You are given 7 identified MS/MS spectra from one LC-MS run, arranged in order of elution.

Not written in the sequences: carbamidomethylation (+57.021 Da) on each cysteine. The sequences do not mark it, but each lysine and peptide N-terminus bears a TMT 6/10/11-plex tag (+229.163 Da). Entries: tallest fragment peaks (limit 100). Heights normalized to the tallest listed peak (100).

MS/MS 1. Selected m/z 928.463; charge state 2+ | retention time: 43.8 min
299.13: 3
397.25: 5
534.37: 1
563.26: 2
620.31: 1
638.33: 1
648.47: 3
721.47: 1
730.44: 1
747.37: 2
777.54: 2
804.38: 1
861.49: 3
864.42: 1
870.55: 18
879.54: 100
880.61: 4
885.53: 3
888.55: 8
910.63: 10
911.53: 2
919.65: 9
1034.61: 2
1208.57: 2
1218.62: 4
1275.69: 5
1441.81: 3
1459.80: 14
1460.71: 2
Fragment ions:
| m/z | ion |
|---|---|
| 534.37 | y3 +GTK |
| 648.47 | y4 +N |
| 777.54 | y5 +E |
| 1034.61 | y8 +GSL |
| 1218.62 | y10 +PS |
| 1275.69 | y11 +G |
| 1459.80 | y13 +PS |
| 397.25 | b1 +S[+79.9663] |
| 638.33 | b4 +PSG |
| 1208.57 | b10 |
| 1441.81 | y13-H2O |
| 563.26 | b3-H2O |
| 620.31 | b4-H2O |
| 804.38 | b6-H2O |
| 861.49 | b7-H2O |
| 879.54 | precursor-H3PO4++ |
| 919.65 | precursor-H2O++ |
| 1460.71 | y13 13C |
Leading candidate: S[+79.9663]PSGPSGSLENGTK
Estimated confidence: 0.99
Also possible: none close
Modifications: phosphorylation on S1 | Molecular formula: C69[13C]8H129N18[15N]2O30P | From protein: Tripartite motif-containing protein 29 (TRIM29, Q14134)

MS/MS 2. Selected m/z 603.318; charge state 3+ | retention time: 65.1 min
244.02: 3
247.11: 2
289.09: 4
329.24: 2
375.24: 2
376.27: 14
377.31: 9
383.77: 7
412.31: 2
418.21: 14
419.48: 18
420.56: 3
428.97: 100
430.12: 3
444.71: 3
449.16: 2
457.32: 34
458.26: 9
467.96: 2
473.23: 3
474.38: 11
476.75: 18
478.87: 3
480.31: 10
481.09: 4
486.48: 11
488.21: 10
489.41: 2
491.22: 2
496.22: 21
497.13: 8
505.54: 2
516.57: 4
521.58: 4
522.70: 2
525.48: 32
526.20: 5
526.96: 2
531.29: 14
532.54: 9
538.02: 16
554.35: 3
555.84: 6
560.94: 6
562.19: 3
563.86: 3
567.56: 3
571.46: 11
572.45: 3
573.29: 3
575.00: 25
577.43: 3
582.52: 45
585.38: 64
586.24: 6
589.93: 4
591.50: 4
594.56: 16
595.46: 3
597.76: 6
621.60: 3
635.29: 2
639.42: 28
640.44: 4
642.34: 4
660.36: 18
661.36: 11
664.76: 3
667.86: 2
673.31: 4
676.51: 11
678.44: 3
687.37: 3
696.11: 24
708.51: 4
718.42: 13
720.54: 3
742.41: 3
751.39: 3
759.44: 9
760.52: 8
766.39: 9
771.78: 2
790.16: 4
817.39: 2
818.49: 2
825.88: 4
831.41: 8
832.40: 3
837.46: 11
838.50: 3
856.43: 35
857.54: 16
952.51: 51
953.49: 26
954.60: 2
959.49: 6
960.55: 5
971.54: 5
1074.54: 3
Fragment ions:
| m/z | ion |
|---|---|
| 289.09 | y2 +NR |
| 418.21 | y3 +E |
| 531.29 | y4 +I |
| 660.36 | y5 +E |
| 759.44 | y6 +V |
| 856.43 | y7 +P |
| 428.97 | y7++ |
| 971.54 | y8 +D |
| 486.48 | y8++ |
| 676.51 | y12++ |
| 329.24 | b1 +V |
| 457.32 | b2 +Q |
| 554.35 | b3 +P |
| 766.39 | b5 +PD |
| 837.46 | b6 +A |
| 952.51 | b7 +D |
| 476.75 | b7++ |
| 525.48 | b8++ +P |
| 575.00 | b9++ +V |
| 639.42 | b10++ +E |
| 696.11 | b11++ +I |
| 642.34 | y5-H2O |
| 742.41 | y6-NH3 |
| 458.26 | b2 13C |
| 838.50 | b6 13C |
| 857.54 | y7 13C |
| 953.49 | b7 13C |
Leading candidate: VQPPDADPVEIENR
Estimated confidence: 0.99
Also possible: none close
Modifications: only the fixed ones | Molecular formula: C75[13C]4H127N20[15N]O27 | From protein: DNA-directed RNA polymerase III subunit RPC6 (POLR3F, Q9H1D9)

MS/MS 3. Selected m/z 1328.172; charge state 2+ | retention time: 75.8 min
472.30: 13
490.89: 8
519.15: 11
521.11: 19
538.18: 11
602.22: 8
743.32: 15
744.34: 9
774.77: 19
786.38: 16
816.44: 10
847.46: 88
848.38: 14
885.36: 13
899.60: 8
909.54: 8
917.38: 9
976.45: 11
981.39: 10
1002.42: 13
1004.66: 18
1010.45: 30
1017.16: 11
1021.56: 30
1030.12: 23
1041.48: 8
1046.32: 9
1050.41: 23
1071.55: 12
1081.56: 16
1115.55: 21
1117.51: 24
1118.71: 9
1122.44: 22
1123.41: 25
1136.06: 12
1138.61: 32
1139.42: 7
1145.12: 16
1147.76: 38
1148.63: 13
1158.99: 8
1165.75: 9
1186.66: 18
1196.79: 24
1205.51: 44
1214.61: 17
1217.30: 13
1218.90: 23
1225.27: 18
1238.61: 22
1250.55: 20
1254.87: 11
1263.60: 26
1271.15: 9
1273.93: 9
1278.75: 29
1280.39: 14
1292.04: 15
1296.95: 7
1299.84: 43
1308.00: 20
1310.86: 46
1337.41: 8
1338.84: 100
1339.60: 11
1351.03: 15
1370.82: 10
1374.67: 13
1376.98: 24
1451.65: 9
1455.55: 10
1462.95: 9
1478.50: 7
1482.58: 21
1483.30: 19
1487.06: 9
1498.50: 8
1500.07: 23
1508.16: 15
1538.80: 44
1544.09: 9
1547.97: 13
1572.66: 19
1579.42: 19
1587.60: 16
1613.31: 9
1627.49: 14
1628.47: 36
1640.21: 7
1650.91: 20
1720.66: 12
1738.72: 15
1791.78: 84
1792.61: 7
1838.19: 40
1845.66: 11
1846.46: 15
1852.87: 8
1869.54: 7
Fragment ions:
| m/z | ion |
|---|---|
| 743.32 | y9 |
| 1041.48 | y12 +QVA |
| 1338.84 | y15 +PEA |
| 1451.65 | y16 +L |
| 1538.80 | y17 +S |
| 1738.72 | y19 +EA |
| 816.44 | b6 |
| 917.38 | b7 +T |
| 1117.51 | b9 +EA |
| 899.60 | b7-H2O |
| 1186.66 | b10-H2O |
| 1299.84 | b11-H2O |
| 1118.71 | b9 13C |
Leading candidate: EAEGSLTEASLPEAQVASGAGAGAPR
Estimated confidence: 0.90
Also possible: none close
Modifications: only the fixed ones | Molecular formula: C108[13C]4H184N31[15N]O42 | From protein: EH domain-binding protein 1-like protein 1 (EHBP1L1, Q8N3D4)

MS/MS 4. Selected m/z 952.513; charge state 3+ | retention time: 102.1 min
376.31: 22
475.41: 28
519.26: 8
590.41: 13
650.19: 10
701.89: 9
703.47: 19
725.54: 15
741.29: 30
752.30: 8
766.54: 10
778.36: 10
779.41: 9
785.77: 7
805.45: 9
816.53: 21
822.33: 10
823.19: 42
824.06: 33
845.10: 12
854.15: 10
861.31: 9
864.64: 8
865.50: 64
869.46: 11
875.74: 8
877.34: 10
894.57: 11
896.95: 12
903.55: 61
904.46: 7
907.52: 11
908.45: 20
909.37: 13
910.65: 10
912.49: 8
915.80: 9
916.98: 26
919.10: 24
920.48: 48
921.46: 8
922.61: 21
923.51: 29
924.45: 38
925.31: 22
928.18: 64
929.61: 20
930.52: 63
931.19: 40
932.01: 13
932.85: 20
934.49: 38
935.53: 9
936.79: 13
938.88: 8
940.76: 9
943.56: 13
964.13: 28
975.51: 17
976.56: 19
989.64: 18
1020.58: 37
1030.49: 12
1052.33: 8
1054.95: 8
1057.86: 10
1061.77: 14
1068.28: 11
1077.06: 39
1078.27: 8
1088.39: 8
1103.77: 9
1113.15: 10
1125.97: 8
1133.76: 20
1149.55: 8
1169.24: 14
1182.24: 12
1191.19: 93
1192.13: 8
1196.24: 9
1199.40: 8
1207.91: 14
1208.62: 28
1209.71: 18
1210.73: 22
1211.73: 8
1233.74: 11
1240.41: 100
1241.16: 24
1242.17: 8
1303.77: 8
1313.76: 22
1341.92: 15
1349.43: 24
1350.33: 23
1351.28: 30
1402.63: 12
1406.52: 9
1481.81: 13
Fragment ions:
| m/z | ion |
|---|---|
| 376.31 | y1 +K |
| 475.41 | y2 +V |
| 590.41 | y3 +D |
| 703.47 | y4 +L |
| 816.53 | y5 +L |
| 929.61 | y6 +I |
| 725.54 | y8++ +YK |
| 854.15 | y10++ +QE |
| 1103.77 | y14++ |
| 1169.24 | y15++ +M |
| 1233.74 | y16++ +E |
| 823.19 | y16+++ |
| 519.26 | b2 +CE |
| 650.19 | b3 +M |
| 907.52 | b5 +EQ |
| 1149.55 | b7 +QN |
| 1406.52 | b9 +QE |
| 785.77 | b10++ +Y |
| 964.13 | b11++ +K |
| 1020.58 | b12++ +I |
| 1077.06 | b13++ +L |
| 1133.76 | b14++ +L |
| 1191.19 | b15++ +D |
| 1240.41 | b16++ +V |
| 912.49 | y6-NH3 |
Leading candidate: CEMEQQNQEYKILLDVK
Estimated confidence: 0.99
Also possible: none close
Modifications: only the fixed ones | Molecular formula: C116[13C]12H210N27[15N]3O38S2

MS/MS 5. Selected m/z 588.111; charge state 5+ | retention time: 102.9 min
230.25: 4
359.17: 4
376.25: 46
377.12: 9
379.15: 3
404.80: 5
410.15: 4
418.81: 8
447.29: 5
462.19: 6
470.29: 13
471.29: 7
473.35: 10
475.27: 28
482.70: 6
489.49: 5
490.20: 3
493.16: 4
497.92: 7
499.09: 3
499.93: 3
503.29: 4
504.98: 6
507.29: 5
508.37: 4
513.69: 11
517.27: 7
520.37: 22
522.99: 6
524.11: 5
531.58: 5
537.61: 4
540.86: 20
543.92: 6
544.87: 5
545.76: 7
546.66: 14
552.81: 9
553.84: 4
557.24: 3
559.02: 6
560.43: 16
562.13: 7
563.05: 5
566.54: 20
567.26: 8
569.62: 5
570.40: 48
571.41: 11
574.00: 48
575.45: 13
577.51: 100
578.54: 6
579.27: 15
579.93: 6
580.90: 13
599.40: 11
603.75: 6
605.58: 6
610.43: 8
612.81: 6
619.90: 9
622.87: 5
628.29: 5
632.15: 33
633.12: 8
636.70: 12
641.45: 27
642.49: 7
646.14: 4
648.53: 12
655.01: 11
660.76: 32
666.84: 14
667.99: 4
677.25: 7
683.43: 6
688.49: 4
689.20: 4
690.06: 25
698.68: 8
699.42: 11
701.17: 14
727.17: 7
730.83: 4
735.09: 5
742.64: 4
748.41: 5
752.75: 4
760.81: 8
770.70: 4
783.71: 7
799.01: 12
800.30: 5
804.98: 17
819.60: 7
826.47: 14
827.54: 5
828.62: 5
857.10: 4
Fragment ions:
| m/z | ion |
|---|---|
| 376.25 | y1 +K |
| 507.29 | y2 +M |
| 641.45 | y11++ |
| 610.43 | b4 |
| 826.47 | b6 +TD |
| 377.12 | y1 13C |
Leading candidate: VIPATDLSEQISTAGTEASGTGNMK
Estimated confidence: 0.99
Also possible: none close
Modifications: only the fixed ones | Molecular formula: C118[13C]8H212N30[15N]2O45S | From protein: Glycogen phosphorylase, liver form (PYGL, P06737)

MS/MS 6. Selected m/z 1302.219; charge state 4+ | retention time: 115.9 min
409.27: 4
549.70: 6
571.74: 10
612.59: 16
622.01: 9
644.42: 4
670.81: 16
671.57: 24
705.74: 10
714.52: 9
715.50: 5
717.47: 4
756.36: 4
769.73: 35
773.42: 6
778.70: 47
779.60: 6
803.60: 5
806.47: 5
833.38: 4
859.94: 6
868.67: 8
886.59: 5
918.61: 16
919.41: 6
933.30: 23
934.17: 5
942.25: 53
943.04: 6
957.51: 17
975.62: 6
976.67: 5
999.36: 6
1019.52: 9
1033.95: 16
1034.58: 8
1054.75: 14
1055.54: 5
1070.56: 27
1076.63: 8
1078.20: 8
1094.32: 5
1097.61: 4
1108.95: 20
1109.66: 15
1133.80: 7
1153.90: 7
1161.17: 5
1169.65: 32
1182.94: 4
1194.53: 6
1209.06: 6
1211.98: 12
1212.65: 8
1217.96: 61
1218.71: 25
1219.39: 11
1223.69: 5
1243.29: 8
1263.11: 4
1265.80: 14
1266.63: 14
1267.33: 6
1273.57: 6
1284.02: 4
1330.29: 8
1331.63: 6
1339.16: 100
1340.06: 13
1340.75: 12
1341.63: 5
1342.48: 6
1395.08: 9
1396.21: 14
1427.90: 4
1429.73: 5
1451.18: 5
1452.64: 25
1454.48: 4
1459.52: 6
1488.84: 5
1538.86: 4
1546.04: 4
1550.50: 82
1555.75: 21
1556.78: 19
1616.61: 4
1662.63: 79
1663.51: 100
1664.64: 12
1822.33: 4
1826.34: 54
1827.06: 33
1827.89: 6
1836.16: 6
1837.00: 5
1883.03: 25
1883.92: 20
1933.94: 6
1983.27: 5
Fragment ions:
| m/z | ion |
|---|---|
| 833.38 | y6 |
| 918.61 | y13++ |
| 1019.52 | y15++ +SD |
| 1339.16 | y21++ |
| 1395.08 | y22++ +I |
| 1662.63 | y27++ |
| 1826.34 | y30++ +PTE |
| 1217.96 | y30+++ |
| 1983.27 | y33++ +VSQ |
| 571.74 | b6++ |
| 1340.75 | b8 +VV |
| 670.81 | b8++ |
| 1427.90 | b9 +S |
| 714.52 | b9++ |
| 1555.75 | b10 +Q |
| 778.70 | b10++ |
| 1883.03 | b13 +PTE |
| 1054.75 | b15++ +PQ |
| 1209.06 | b18++ +PVL |
| 1265.80 | b19++ +I |
| 1822.33 | b30++ |
| 1223.69 | b7-H2O |
| 1538.86 | b10-NH3 |
| 942.25 | b4 or b13++ |
| 1341.63 | b8 13C |
| 1556.78 | b10 13C |
| 1883.92 | b13 13C |
Leading candidate: KEPEVTVVSQPTEPQPVLIPSININSDSGENKEEIGSLSK
Estimated confidence: 0.90
Also possible: none close
Modifications: only the fixed ones | Molecular formula: C217[13C]16H386N52[15N]4O76 | From protein: STE20-like serine/threonine-protein kinase (SLK, Q9H2G2)

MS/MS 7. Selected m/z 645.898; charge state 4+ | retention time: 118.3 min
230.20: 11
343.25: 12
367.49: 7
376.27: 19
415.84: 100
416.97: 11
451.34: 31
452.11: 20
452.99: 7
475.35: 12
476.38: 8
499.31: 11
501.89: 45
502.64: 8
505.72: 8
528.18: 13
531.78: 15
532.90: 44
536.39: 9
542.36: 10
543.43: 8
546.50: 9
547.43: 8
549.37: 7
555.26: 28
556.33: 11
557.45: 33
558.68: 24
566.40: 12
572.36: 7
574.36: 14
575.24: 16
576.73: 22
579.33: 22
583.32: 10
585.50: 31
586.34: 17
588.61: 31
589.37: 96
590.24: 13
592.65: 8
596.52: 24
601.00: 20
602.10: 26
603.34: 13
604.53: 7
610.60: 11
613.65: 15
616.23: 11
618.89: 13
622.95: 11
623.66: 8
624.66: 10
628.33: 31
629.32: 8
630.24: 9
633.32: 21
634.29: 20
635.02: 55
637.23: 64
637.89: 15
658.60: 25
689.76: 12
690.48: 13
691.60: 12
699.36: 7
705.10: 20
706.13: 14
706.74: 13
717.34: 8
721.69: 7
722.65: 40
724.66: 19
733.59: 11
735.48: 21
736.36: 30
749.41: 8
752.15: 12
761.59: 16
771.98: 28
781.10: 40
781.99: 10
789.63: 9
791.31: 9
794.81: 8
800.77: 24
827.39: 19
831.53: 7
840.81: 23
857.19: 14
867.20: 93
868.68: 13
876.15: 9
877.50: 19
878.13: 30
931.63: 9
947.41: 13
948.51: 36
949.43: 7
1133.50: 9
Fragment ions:
| m/z | ion |
|---|---|
| 376.27 | y1 +K |
| 367.49 | y2++ +K |
| 415.84 | y3++ +P |
| 451.34 | y4++ +A |
| 501.89 | y5++ +T |
| 658.60 | y8++ +ISL |
| 877.50 | y12++ |
| 585.50 | y12+++ |
| 628.33 | y13+++ +Q |
| 699.36 | b6 |
| 827.39 | b7 +Q |
| 576.73 | b10++ +PDL |
| 633.32 | b11++ +L |
| 840.81 | b15++ |
| 876.15 | b16++ +A |
| 781.10 | b14-H2O++ |
| 831.53 | b15-H2O++ |
| 867.20 | b16-H2O++ |
| 733.59 | y2 or b13++ |
Leading candidate: GNAGGIQPDLLISLTAPKK
Estimated confidence: 0.99
Also possible: none close
Modifications: only the fixed ones | Molecular formula: C108[13C]12H205N26[15N]3O32 | From protein: NAD(P)H-hydrate epimerase (NAXE, Q8NCW5)

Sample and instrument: organism=Homo sapiens. Recorded for this sample: fraction: 5. Enzyme: trypsin. Measured on Orbitrap Fusion Lumos (CID). Low-resolution MS/MS; allow 0.5 m/z on fragment masses.